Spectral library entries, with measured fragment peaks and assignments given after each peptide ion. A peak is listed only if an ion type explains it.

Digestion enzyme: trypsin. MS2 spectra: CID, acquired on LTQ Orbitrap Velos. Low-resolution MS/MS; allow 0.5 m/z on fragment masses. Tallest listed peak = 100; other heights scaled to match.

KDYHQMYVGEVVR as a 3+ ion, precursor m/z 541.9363
966.59: 3% b7
953.59: 3% y8 M+1
952.58: 5% y8
822.54: 8% y7 M+1
821.51: 20% y7
803.39: 5% b6
748.29: 35% y12^2
725.53: 4% b12^2
691.09: 6% y11^2
672.31: 4% b5
659.47: 8% y6 M+1
658.44: 37% y6
626.47: 8% b10^2
609.53: 6% y10^2
560.37: 15% y5 M+1
559.39: 72% y5
533.36: 100% b8^2
502.33: 8% y4
483.89: 51% b7^2
461.31: 9% y11^3
402.35: 17% b6^2 or y7-H2O^2
373.28: 8% y3
336.70: 11% b5^2
329.83: 3% y6^2
How sure: 99%